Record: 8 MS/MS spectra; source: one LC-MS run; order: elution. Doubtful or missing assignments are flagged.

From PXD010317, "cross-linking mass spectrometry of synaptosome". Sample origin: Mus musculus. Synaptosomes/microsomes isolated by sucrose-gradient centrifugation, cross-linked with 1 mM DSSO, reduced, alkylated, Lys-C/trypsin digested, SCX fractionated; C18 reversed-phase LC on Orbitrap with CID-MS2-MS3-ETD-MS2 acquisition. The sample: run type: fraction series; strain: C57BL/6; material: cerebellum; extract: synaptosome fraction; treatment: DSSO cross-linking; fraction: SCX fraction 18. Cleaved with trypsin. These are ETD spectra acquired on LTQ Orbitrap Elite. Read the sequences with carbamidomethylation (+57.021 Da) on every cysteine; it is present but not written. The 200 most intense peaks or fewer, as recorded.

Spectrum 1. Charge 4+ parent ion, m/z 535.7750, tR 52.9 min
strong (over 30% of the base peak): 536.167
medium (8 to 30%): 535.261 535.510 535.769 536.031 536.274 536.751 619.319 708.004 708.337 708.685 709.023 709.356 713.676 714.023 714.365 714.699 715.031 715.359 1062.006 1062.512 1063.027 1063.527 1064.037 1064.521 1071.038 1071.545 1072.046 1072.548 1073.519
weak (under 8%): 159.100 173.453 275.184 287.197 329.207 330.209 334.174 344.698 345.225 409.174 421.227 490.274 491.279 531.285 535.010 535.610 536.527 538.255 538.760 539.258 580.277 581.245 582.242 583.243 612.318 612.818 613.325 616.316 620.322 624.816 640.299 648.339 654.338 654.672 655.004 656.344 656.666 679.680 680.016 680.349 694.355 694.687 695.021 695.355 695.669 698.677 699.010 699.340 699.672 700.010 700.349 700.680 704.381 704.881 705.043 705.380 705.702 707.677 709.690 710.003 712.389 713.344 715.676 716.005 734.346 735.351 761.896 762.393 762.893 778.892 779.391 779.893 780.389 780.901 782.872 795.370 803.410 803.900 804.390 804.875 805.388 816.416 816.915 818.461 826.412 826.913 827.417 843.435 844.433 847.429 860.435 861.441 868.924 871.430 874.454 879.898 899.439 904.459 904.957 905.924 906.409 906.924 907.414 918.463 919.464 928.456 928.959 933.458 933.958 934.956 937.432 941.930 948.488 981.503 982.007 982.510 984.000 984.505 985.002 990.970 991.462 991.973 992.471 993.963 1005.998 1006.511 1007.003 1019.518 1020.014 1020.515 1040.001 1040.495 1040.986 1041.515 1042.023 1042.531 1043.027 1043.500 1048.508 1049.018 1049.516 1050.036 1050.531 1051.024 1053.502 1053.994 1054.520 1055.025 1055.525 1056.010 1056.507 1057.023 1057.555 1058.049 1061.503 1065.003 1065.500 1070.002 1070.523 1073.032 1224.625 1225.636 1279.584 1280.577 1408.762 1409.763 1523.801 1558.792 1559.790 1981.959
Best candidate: SAASREDLAGPDIGASPQGGRK
Estimated probability: 0.99
Mods: none
Chemical formula: C87H146N30O33
Precursor error: +1.9 ppm
Share of listed intensity explained: 9%
Protein: Ras-specific guanine nucleotide-releasing factor RalGPS2 (Ralgps2, Q9ERD6)
Taxon: Mus musculus
Neutral mass: 2139.071 Da
Labelled peaks:
- 287.197: z2
- 421.227: z9++
- 612.318: z13++
- 761.896: z16++
- 826.412: z17++
- 904.459: z18++
- 679.680: z21+++
- 334.174: c4
- 490.274: c5
- 619.319: c6
- 734.346: c7
- 847.429: c8
- 918.463: c9
- 899.439: c19++
- 1005.998: c21++
- 345.225: z3+H
- 1408.762: z15+H
- 491.279: c5 13C
- 612.818: z13++ 13C
- 613.325: z13++ 13C2
- 620.322: c6 13C
- 680.016: z21+++ 13C
- 680.349: z21+++ 13C2
- 735.351: c7 13C
- 762.393: z16++ 13C
- 762.893: z16++ 13C2
- 826.913: z17++ 13C
- 827.417: z17++ 13C2
- 904.957: z18++ 13C
- 919.464: c9 13C
- 1409.763: z15+H 13C

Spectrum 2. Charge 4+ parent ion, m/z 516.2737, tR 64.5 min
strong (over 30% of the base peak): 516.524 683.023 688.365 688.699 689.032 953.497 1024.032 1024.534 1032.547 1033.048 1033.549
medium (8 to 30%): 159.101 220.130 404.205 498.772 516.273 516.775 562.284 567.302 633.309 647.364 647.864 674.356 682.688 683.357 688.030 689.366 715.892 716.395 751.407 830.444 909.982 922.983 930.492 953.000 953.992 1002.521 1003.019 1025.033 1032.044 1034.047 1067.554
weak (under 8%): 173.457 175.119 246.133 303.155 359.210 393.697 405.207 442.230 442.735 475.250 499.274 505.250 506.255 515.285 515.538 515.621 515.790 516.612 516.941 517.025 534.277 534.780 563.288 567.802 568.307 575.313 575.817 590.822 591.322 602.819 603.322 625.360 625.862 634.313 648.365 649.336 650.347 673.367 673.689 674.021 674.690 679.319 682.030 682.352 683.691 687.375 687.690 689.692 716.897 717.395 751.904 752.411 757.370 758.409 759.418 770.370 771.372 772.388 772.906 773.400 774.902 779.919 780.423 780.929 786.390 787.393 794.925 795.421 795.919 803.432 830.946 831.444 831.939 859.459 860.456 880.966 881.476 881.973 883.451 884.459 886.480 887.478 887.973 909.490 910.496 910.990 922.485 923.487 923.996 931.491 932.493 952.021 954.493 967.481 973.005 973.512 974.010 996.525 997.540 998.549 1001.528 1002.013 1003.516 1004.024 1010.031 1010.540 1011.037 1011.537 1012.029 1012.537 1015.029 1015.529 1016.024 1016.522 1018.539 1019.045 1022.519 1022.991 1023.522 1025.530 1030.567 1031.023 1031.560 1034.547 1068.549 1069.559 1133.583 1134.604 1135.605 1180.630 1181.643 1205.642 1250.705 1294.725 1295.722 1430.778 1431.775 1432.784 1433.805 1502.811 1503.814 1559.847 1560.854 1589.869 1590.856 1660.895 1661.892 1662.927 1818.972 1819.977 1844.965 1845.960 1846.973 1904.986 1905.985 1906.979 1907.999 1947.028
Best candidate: TTSPASVPTAHLIHQTTGSR
Estimated probability: 0.99
Mods: none
Chemical formula: C87H144N28O30
Precursor error: +2.6 ppm
Share of listed intensity explained: 38%
Protein: Rho GTPase-activating protein 21 (Arhgap21, Q6DFV3)
Taxon: Mus musculus
Neutral mass: 2061.066 Da
Labelled peaks:
- 175.119: y1
- 786.390: y7
- 159.101: z1
- 246.133: z2
- 303.155: z3
- 404.205: z4
- 505.250: z5
- 633.309: z6
- 770.370: z7
- 883.451: z8
- 442.230: z8++
- 996.525: z9
- 498.772: z9++
- 1133.583: z10
- 567.302: z10++
- 602.819: z11++
- 751.407: z14++
- 794.925: z15++
- 922.485: z18++
- 973.005: z19++
- 220.130: c2
- 475.250: c5
- 562.284: c6
- 758.409: c8
- 859.459: c9
- 930.492: c10
- 1067.554: c11
- 534.277: c11++
- 1180.630: c12
- 590.822: c12++
- 647.364: c13++
- 1430.778: c14
- 715.892: c14++
- 779.919: c15++
- 830.444: c16++
- 880.966: c17++
- 909.490: c18++
- 1904.986: c19
- 953.000: c19++
- 405.207: z4+H
- 506.255: z5+H
- 634.313: z6+H
- 771.372: z7+H
- 884.459: z8+H
- 997.540: z9+H
- 1134.604: z10+H
- 1205.642: z11+H
- 1502.811: z14+H
- 1844.965: z18+H
- 516.273: precursor++++
- 688.030: precursor+++
- 442.735: z8++ 13C
- 499.274: z9++ 13C
- 516.524: precursor++++ 13C
- 516.775: precursor++++ 13C2
- 517.025: precursor++++ 13C3
- 534.780: c11++ 13C
- 563.288: c6 13C
- 567.802: z10++ 13C
- 568.307: z10++ 13C2
- 591.322: c12++ 13C
- 603.322: z11++ 13C
- 647.864: c13++ 13C
- 648.365: c13++ 13C2
- 716.395: c14++ 13C
- 716.897: c14++ 13C2
- 717.395: c14++ 13C3
- 751.904: z14++ 13C
- 752.411: z14++ 13C2
- 759.418: c8 13C
- 780.423: c15++ 13C
- 780.929: c15++ 13C2
- 787.393: y7 13C
- 795.421: z15++ 13C
- 795.919: z15++ 13C2
- 830.946: c16++ 13C
- 831.444: c16++ 13C2
- 831.939: c16++ 13C3
- 860.456: c9 13C
- 881.476: c17++ 13C
- 881.973: c17++ 13C2
- 922.983: z18++ 13C
- 923.487: z18++ 13C2
- 923.996: z18++ 13C3
- 931.491: c10 13C
- 932.493: c10 13C2
- 953.497: c19++ 13C
- 953.992: c19++ 13C2
- 954.493: c19++ 13C3
- 973.512: z19++ 13C
- 974.010: z19++ 13C2
- 998.549: z9+H 13C
- 1068.549: c11 13C
- 1069.559: c11 13C2
- 1135.605: z10+H 13C
- 1181.643: c12 13C
- 1503.814: z14+H 13C
- 1845.960: z18+H 13C
- 1846.973: z18+H 13C2

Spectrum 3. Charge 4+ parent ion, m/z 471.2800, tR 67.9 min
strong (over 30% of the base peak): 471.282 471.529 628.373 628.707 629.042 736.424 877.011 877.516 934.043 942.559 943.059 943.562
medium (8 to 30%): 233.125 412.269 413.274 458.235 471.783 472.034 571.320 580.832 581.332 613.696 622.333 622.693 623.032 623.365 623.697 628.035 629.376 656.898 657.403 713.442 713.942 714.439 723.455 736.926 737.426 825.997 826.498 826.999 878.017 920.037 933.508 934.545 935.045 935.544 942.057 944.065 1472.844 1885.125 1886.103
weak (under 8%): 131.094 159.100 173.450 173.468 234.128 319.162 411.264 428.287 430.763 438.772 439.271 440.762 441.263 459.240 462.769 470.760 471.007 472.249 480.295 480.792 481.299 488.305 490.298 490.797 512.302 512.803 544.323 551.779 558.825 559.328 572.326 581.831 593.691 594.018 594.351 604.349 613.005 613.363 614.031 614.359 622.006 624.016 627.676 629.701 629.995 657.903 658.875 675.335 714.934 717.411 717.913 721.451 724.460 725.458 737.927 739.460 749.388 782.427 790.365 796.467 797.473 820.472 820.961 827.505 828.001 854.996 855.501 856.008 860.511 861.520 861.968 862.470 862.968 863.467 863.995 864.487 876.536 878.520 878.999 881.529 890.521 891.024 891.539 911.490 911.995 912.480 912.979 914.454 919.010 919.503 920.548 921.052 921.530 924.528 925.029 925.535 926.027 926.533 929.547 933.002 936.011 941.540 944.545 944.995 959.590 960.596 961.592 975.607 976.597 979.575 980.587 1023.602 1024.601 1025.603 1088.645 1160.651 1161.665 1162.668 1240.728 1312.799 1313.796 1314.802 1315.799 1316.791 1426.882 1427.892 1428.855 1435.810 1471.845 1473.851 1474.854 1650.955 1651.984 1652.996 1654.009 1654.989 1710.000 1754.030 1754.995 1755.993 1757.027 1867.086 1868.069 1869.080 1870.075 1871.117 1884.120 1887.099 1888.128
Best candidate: SQQPLKPQVHTPIAPIK
Estimated probability: 0.99
Mods: none
Chemical formula: C86H144N24O23
Precursor error: +3.9 ppm
Share of listed intensity explained: 40%
Protein: SCY1-like protein 2 (Scyl2, Q8CFE4)
Taxon: Mus musculus
Neutral mass: 1881.091 Da
Labelled peaks:
- 428.287: y4
- 876.536: y8
- 975.607: y9
- 131.094: z1
- 412.269: z4
- 723.455: z7
- 860.511: z8
- 430.763: z8++
- 959.590: z9
- 480.295: z9++
- 544.323: z10++
- 1312.799: z12
- 656.898: z12++
- 713.442: z13++
- 825.997: z15++
- 593.691: z16+++
- 233.125: c2
- 458.235: c4
- 571.320: c5
- 796.467: c7
- 462.769: c8++
- 1023.602: c9
- 512.302: c9++
- 1160.651: c10
- 580.832: c10++
- 1471.845: c13
- 736.424: c13++
- 820.472: c15++
- 877.011: c16++
- 413.274: z4+H
- 724.460: z7+H
- 861.520: z8+H
- 960.596: z9+H
- 1088.645: z10+H
- 1313.796: z12+H
- 1426.882: z13+H
- 1651.984: z15+H
- 471.282: precursor++++
- 628.035: precursor+++
- 234.128: c2 13C
- 459.240: c4 13C
- 471.529: precursor++++ 13C
- 471.783: precursor++++ 13C2
- 472.034: precursor++++ 13C3
- 480.792: z9++ 13C
- 512.803: c9++ 13C
- 572.326: c5 13C
- 581.332: c10++ 13C
- 581.831: c10++ 13C2
- 657.403: z12++ 13C
- 657.903: z12++ 13C2
- 713.942: z13++ 13C
- 714.439: z13++ 13C2
- 725.458: z7+H 13C
- 736.926: c13++ 13C
- 737.426: c13++ 13C2
- 737.927: c13++ 13C3
- 797.473: c7 13C
- 826.498: z15++ 13C
- 826.999: z15++ 13C2
- 827.505: z15++ 13C3
- 877.516: c16++ 13C
- 878.017: c16++ 13C2
- 878.520: c16++ 13C3
- 961.592: z9+H 13C
- 1024.601: c9 13C
- 1025.603: c9 13C2
- 1314.802: z12+H 13C
- 1315.799: z12+H 13C2
- 1316.791: z12+H 13C3
- 1427.892: z13+H 13C
- 1652.996: z15+H 13C
- 1654.009: z15+H 13C2

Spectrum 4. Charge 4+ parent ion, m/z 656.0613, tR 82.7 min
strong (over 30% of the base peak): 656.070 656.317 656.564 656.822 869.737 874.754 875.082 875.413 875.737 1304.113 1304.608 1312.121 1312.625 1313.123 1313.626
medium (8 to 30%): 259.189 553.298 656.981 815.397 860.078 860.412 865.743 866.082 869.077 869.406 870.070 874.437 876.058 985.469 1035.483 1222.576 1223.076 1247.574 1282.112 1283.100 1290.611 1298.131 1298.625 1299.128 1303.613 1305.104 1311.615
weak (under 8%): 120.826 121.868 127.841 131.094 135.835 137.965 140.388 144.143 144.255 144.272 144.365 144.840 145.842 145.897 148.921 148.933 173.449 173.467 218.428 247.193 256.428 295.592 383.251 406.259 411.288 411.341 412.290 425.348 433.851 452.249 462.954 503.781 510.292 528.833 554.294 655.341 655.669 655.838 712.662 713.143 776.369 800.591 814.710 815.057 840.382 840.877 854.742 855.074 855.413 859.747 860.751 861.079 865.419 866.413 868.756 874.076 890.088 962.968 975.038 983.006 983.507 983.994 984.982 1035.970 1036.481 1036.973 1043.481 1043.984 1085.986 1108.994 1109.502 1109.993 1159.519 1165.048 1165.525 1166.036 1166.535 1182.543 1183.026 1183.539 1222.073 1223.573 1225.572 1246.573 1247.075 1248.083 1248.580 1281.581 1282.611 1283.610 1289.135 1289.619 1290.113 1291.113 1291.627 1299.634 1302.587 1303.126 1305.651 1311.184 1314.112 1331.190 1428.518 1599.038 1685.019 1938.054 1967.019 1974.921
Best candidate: YLTGTYVQEESPEDMDAGGRFKK
Estimated probability: 0.90
Mods: none
Chemical formula: C114H173N29O40S
Precursor error: +1.7 ppm
Share of listed intensity explained: 7%
Protein: Arf-GAP with GTPase, ANK repeat and PH domain-containing protein 1 (Agap1, E9Q3K3)
Taxon: Mus musculus
Neutral mass: 2620.216 Da
Labelled peaks:
- 131.094: z1
- 259.189: z2
- 406.259: z3
- 840.382: z15++
- 1035.483: z18++
- 1085.986: z19++
- 1165.048: z21++
- 814.710: z22+++
- 452.249: c4
- 553.298: c5
- 1108.994: c20++
- 1182.543: c21++
- 1246.573: c22++
- 840.877: z15++ 13C
- 1109.502: c20++ 13C
- 1247.075: c22++ 13C
- 1247.574: c22++ 13C2
- 1248.083: c22++ 13C3

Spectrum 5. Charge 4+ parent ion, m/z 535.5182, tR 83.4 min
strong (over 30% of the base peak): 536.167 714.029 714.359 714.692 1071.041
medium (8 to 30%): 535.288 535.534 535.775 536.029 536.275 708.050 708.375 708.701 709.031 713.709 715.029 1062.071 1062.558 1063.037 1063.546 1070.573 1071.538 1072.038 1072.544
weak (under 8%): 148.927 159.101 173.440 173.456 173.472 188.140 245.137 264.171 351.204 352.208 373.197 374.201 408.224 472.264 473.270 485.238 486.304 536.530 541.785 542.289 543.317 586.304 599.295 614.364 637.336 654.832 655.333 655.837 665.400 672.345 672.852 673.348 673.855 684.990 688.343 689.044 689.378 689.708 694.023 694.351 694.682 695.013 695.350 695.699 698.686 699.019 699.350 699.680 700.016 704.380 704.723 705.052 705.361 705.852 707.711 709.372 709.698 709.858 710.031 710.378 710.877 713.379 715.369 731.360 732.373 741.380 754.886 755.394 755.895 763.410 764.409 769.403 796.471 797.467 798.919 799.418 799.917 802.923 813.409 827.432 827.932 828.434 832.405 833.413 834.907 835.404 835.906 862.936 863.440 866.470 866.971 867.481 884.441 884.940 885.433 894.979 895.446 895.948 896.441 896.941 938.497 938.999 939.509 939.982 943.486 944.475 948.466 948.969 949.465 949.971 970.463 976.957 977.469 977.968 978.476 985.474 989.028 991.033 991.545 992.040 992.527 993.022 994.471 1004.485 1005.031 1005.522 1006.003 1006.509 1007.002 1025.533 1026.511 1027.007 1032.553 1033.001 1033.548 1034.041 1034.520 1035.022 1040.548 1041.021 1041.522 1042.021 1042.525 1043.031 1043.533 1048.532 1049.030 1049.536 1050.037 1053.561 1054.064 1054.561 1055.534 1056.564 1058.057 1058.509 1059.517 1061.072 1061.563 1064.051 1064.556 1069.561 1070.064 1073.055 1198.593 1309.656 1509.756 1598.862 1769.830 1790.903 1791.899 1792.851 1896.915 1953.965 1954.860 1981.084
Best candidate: AVYMGHPGIDIHTVCVQNK
Estimated probability: 0.99
Mods: only the fixed ones
Chemical formula: C93H147N27O27S2
Precursor error: +1.7 ppm
Share of listed intensity explained: 11%
Protein: 1-phosphatidylinositol 4,5-bisphosphate phosphodiesterase epsilon-1 (Plce1, Q8K4S1)
Taxon: Mus musculus
Neutral mass: 2138.044 Da
Labelled peaks:
- 245.137: z2
- 373.197: z3
- 472.264: z4
- 731.360: z6
- 832.405: z7
- 485.238: z8++
- 541.785: z9++
- 599.295: z10++
- 895.446: z16++
- 976.957: z17++
- 1026.511: z18++
- 188.140: c2
- 351.204: c3
- 943.486: c9
- 586.304: c11++
- 654.832: c12++
- 754.886: c14++
- 834.907: c15++
- 884.441: c16++
- 948.466: c17++
- 473.270: z4+H
- 732.373: z6+H
- 1198.593: z10+H
- 352.208: c3 13C
- 374.201: z3 13C
- 655.333: c12++ 13C
- 655.837: c12++ 13C2
- 755.394: c14++ 13C
- 755.895: c14++ 13C2
- 833.413: z7 13C
- 835.404: c15++ 13C
- 835.906: c15++ 13C2
- 884.940: c16++ 13C
- 895.948: z16++ 13C
- 948.969: c17++ 13C
- 949.465: c17++ 13C2
- 949.971: c17++ 13C3
- 1027.007: z18++ 13C

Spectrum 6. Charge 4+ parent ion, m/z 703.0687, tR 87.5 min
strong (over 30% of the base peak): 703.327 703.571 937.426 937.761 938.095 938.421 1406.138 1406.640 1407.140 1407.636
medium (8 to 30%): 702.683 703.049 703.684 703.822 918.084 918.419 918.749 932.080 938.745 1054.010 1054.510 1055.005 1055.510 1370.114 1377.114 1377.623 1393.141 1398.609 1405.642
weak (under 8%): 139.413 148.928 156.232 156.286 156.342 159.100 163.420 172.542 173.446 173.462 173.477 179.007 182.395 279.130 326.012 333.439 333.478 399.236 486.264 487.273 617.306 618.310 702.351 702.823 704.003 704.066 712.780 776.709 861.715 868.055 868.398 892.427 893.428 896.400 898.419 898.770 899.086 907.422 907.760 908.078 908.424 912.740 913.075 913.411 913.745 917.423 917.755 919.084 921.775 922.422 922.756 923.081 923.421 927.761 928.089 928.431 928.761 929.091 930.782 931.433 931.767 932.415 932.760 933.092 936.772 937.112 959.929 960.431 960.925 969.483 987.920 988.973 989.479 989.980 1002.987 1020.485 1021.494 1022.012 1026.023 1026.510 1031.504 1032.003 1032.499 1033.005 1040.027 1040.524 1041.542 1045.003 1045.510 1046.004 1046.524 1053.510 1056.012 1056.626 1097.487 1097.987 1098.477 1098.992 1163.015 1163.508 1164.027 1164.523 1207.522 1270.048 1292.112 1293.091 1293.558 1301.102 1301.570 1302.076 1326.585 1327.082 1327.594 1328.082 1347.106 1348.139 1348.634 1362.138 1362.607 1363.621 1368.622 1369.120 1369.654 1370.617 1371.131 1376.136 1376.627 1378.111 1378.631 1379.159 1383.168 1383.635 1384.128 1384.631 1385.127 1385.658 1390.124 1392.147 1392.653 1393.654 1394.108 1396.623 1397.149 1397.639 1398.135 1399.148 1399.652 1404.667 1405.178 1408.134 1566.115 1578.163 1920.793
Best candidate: GGPGLSMFAGQAAQPDPCSDENGHPRR
Estimated probability: 0.90
Mods: only the fixed ones
Chemical formula: C115H177N39O40S2
Precursor error: +0.0 ppm
Share of listed intensity explained: 5%
Protein: Netrin-1 (Ntn1, O09118)
Taxon: Mus musculus
Neutral mass: 2808.246 Da
Labelled peaks:
- 159.100: z1
- 959.929: z17++
- 1097.487: z20++
- 1163.015: z21++
- 1368.622: z26++
- 912.740: z26+++
- 399.236: c5
- 486.264: c6
- 617.306: c7
- 892.427: c10
- 1020.485: c11
- 1326.585: c26++
- 618.310: c7 13C
- 893.428: c10 13C
- 913.075: z26+++ 13C
- 913.411: z26+++ 13C2
- 913.745: z26+++ 13C3
- 960.431: z17++ 13C
- 960.925: z17++ 13C2
- 1021.494: c11 13C
- 1097.987: z20++ 13C
- 1163.508: z21++ 13C
- 1327.082: c26++ 13C
- 1327.594: c26++ 13C2

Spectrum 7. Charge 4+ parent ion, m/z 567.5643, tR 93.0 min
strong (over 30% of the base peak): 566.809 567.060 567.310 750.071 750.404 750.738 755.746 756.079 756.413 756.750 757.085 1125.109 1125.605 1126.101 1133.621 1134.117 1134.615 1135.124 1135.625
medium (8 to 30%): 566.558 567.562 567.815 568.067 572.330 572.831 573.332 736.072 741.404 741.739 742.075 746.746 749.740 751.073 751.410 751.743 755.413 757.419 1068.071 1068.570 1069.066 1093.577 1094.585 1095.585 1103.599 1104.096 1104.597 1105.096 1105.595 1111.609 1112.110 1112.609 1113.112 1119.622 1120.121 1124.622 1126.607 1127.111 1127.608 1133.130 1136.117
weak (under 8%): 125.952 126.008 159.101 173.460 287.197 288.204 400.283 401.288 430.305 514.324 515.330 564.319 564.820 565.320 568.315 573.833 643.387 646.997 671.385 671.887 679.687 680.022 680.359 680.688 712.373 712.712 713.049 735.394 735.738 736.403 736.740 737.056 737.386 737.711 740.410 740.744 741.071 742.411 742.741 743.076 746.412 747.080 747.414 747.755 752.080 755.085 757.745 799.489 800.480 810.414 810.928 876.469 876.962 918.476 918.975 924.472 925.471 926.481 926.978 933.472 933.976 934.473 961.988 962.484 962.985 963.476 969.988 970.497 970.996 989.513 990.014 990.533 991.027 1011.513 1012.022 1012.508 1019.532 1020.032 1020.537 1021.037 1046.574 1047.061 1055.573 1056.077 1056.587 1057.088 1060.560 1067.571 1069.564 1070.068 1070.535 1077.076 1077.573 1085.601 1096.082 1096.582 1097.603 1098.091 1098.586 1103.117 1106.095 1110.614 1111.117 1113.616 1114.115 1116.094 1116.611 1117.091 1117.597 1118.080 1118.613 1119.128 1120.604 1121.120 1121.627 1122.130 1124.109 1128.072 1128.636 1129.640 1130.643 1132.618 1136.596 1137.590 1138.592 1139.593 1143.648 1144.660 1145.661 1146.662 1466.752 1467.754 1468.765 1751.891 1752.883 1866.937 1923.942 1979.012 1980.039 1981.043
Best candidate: VLVMGATNRPQELDEAVLRR
Estimated probability: 0.60
Neutral mass: 2266.228 Da
Labelled peaks:
- 159.101: z1
- 876.469: z15++
- 1055.573: c19++
- 1085.601: z9+H
- 567.562: precursor++++
- 756.413: precursor+++
- 1134.117: precursor++
- 567.815: precursor++++ 13C
- 568.067: precursor++++ 13C2
- 568.315: precursor++++ 13C3
- 756.750: precursor+++ 13C
- 757.085: precursor+++ 13C2
- 757.419: precursor+++ 13C3
- 1056.077: c19++ 13C
- 1056.587: c19++ 13C2
- 1057.088: c19++ 13C3
- 1134.615: precursor++ 13C
- 1135.124: precursor++ 13C2
- 1135.625: precursor++ 13C3

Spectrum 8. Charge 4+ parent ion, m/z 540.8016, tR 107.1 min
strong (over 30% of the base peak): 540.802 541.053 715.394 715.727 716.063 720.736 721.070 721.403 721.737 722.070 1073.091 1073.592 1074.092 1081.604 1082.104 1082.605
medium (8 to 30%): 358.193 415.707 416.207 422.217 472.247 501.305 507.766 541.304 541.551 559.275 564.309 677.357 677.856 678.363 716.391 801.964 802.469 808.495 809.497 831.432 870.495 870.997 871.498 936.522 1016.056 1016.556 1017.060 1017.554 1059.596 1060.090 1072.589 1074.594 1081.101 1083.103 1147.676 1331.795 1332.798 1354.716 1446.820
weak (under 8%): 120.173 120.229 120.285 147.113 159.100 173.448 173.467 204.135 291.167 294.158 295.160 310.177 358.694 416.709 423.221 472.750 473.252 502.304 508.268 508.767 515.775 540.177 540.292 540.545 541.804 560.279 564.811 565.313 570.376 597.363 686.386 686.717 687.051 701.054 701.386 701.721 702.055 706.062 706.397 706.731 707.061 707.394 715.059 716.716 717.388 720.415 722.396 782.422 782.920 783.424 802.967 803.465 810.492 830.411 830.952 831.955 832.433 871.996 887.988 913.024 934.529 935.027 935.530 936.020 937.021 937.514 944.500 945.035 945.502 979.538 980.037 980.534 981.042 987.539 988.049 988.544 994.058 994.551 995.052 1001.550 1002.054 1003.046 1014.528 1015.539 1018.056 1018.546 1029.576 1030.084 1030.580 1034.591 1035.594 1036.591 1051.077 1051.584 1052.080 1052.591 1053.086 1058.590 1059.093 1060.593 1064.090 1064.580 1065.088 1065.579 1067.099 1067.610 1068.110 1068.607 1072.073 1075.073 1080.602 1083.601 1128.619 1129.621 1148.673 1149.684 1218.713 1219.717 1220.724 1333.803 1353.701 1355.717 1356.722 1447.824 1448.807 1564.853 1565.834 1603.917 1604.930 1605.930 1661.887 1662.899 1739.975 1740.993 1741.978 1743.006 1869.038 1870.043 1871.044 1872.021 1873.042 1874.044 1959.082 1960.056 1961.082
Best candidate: SVSIPIPPEPLALDRHQYK
Estimated probability: 0.99
Mods: none
Chemical formula: C99H158N26O28
Precursor error: +1.6 ppm
Share of listed intensity explained: 39%
Protein: Protein piccolo (Pclo, Q9QYX7)
Taxon: Mus musculus
Neutral mass: 2159.177 Da
Labelled peaks:
- 147.113: y1
- 310.177: y2
- 294.158: z2
- 422.217: z3
- 559.275: z4
- 358.193: z5++
- 830.411: z6
- 415.707: z6++
- 472.247: z7++
- 1014.528: z8
- 507.766: z8++
- 564.309: z9++
- 1353.701: z11
- 677.357: z11++
- 830.952: z14++
- 979.538: z17++
- 686.386: z18+++
- 204.135: c2
- 291.167: c3
- 501.305: c5
- 808.495: c8
- 1034.591: c10
- 1147.676: c11
- 1218.713: c12
- 1331.795: c13
- 1446.820: c14
- 801.964: c15++
- 1739.975: c16
- 870.495: c16++
- 934.529: c17++
- 1016.056: c18++
- 716.391: z5+H
- 944.500: z7+H
- 1015.539: z8+H
- 1128.619: z9+H
- 1354.716: z11+H
- 1959.082: z17+H
- 540.802: precursor++++
- 720.736: precursor+++
- 1080.602: precursor++
- 295.160: z2 13C
- 358.694: z5++ 13C
- 416.207: z6++ 13C
- 416.709: z6++ 13C2
- 423.221: z3 13C
- 472.750: z7++ 13C
- 473.252: z7++ 13C2
- 502.304: c5 13C
- 508.268: z8++ 13C
- 508.767: z8++ 13C2
- 541.053: precursor++++ 13C
- 541.304: precursor++++ 13C2
- 541.551: precursor++++ 13C3
- 560.279: z4 13C
- 564.811: z9++ 13C
- 565.313: z9++ 13C2
- 677.856: z11++ 13C
- 678.363: z11++ 13C2
- 686.717: z18+++ 13C
- 687.051: z18+++ 13C2
- 717.388: z5+H 13C
- 802.469: c15++ 13C
- 802.967: c15++ 13C2
- 803.465: c15++ 13C3
- 809.497: c8 13C
- 870.997: c16++ 13C
- 871.498: c16++ 13C2
- 871.996: c16++ 13C3
- 935.027: c17++ 13C
- 935.530: c17++ 13C2
- 945.502: z7+H 13C
- 980.037: z17++ 13C
- 980.534: z17++ 13C2
- 981.042: z17++ 13C3
- 1016.556: c18++ 13C
- 1017.060: c18++ 13C2
- 1017.554: c18++ 13C3
- 1035.594: c10 13C
- 1036.591: c10 13C2
- 1129.621: z9+H 13C
- 1148.673: c11 13C
- 1149.684: c11 13C2
- 1219.717: c12 13C
- 1220.724: c12 13C2
- 1332.798: c13 13C
- 1333.803: c13 13C2
- 1355.717: z11+H 13C
- 1356.722: z11+H 13C2
- 1447.824: c14 13C